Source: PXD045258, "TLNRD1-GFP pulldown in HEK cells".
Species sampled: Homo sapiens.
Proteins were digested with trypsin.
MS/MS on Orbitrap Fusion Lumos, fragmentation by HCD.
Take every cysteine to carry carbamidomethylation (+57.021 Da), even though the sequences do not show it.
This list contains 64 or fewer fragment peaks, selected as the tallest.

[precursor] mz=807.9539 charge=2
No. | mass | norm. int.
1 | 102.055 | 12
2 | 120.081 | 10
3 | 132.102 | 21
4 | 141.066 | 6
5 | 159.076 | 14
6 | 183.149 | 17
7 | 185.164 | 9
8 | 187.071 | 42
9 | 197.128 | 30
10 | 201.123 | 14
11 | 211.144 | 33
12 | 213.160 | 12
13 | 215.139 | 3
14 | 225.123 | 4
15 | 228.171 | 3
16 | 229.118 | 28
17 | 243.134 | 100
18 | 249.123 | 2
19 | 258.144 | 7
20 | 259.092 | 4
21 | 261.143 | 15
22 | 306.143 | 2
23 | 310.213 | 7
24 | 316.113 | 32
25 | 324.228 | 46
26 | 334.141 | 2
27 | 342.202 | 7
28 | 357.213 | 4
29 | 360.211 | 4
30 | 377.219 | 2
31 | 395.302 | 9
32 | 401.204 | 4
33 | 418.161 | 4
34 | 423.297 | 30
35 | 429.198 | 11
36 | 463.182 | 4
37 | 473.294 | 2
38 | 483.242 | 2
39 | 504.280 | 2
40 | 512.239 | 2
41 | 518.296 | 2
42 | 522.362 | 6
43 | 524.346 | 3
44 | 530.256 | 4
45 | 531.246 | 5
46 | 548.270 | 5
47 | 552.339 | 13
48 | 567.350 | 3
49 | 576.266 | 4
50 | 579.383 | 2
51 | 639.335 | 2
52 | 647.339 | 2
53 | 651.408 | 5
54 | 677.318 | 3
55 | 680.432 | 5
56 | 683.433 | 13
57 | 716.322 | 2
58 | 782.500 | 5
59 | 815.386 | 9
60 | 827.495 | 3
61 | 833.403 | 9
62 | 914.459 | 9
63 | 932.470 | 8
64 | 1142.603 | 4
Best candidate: GEELFTGVVPILVEL [99%]
PTMs: none | Calculated monoisotopic mass: 1613.8916 Da | Mass error: +1.0 ppm | Bond coverage: 11 of 14 | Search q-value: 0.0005 | Taxon: Aequorea victoria
Labelled peaks: 243.134 y2-H2O; 324.228 PIL internal; 187.071 b2; 211.144 PI internal; 316.113 b3; 197.128 VP internal; 423.297 VPIL internal; 229.118 VE internal; 132.102 y1; 183.149 PI-CO internal; 261.143 y2; 159.076 a2; 201.123 VE-CO internal; 552.339 PILVE internal; 683.433 y6; 213.160 LV internal; 102.055 Imm-E; 429.198 b4; 120.081 Imm-F; 914.459 b9-H2O; 185.164 LV-CO internal; 833.403 b8; 815.386 b8-H2O; 932.470 b9; 310.213 VPI internal; 342.202 y3-H2O; 258.144 TGV internal; 782.500 y7; 548.270 a5; 401.204 a4; 576.266 b5; 1142.603 b11; 357.213 TGVV internal; 259.092 EE internal; 360.211 y3; 677.318 b6; 473.294 y4; 249.123 FT internal; 306.143 FTG internal; 716.322 b7-H2O